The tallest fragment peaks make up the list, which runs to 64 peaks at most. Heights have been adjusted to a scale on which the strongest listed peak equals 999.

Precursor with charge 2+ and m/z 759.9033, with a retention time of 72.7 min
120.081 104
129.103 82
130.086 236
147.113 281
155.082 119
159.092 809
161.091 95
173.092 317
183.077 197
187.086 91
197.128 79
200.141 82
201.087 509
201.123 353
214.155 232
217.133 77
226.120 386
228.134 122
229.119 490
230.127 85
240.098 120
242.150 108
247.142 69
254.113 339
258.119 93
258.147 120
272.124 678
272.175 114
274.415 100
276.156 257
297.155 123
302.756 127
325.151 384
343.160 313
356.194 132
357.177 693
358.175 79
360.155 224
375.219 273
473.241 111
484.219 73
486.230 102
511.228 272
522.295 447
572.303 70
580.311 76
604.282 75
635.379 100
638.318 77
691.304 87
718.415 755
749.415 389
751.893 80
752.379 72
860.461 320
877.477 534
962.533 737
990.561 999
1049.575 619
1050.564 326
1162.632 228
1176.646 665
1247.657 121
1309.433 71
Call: EAAAWLQNLFVEK (very high, 99%)
Modifications: none
Molecular formula: C71H107N17O20
Calculated monoisotopic mass: 1517.7878 Da
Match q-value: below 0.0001
Protein match: 1-Acylglycerol-3-phosphate O-acyltransferase 3, isoform E (Agpat3, D5AEK7)
Residues: 284-296
Taxon: Drosophila melanogaster
Precursor neutral mass: 1517.792 Da
Stretches of unproven order: E1-A2
Ion assignments:
990.561 → y8
159.092 → imm. W
272.124 → b3
1176.646 → y9
877.477 → y7
201.087 → b2
229.119 → int. VE
522.295 → y4
749.415 → y6
325.151 → b4-H2O
201.123 → int. VE-CO
254.113 → b3-H2O
860.461 → y7-NH3
173.092 → a2
343.160 → b4
147.113 → y1
375.219 → y3
511.228 → b5-H2O
276.156 → y2
130.086 → y1-NH3
214.155 → int. LQ-CO
183.077 → b2-H2O
356.194 → int. LQN
228.134 → int. NL
1247.657 → y10
258.147 → y2-H2O
242.150 → int. LQ
120.081 → imm. F
635.379 → y5
129.103 → y1-H2O
200.141 → int. NL-CO
580.311 → y9-NH3^2
752.379 → b7-H2O
247.142 → int. FV

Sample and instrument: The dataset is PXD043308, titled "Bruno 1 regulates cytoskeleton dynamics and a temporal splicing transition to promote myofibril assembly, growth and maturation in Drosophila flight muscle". Species sampled: Drosophila melanogaster. Sample conditions: material: flight muscle. Peptides were generated by digestion with trypsin. Spectra were recorded on Q Exactive HF using HCD fragmentation.